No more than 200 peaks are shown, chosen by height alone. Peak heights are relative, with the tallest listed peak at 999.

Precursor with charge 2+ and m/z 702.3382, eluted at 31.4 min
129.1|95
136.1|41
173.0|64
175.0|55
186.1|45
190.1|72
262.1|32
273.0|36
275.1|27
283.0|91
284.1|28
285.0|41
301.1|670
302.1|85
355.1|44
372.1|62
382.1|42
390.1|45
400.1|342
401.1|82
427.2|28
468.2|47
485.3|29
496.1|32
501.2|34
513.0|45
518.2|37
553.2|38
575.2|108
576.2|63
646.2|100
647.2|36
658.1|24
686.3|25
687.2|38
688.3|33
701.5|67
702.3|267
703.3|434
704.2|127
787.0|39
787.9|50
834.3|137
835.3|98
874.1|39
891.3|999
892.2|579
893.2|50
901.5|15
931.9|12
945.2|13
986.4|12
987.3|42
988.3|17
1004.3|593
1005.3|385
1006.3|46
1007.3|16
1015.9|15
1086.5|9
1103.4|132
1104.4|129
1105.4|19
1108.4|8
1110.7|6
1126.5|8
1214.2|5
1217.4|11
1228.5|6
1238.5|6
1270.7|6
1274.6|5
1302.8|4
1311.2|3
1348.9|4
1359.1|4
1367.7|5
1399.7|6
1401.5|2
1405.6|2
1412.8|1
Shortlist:
1. DGQVIGMGAGQQSR: 99%
Formula: C55H94N20O21S | Precursor mass error: -0.3 ppm | Share of listed intensity explained: 68% | Bond coverage: 11 of 13 | Observed mass: 1402.662 Da | Residues the ladder does not order: D1-G2, M7-G8
Annotation: 173.0 is b2, 175.0 is y1, 262.1 is y2, 273.0 is a3, 283.0 is b3-H2O, 301.1 is b3, 382.1 is b4-H2O, 390.1 is y3, 400.1 is b4, 401.1 is b4 M+1, 485.3 is a5, 496.1 is b5-NH3, 501.2 is y4-NH3, 513.0 is b5, 518.2 is y4, 553.2 is b6-NH3, 575.2 is y5, 646.2 is y6, 647.2 is y6 M+1, 686.3 is y7-NH3, 834.3 is y8, 891.3 is y9, 892.2 is y9 M+1, 987.3 is y10-NH3, 988.3 is y10-NH3 M+1, 1004.3 is y10, 1005.3 is y10 M+1, 1103.4 is y11

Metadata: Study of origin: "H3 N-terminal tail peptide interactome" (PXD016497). Species sampled: Xenopus laevis. Sample details: material: egg extract; extract: biotinylated H3.3 N-terminal tail peptide pull-down, streptavidin beads. Digested with trypsin. Mass spectrometer: Orbitrap Fusion. Fragmentation method: HCD. Fragment tolerance: 0.5 m/z.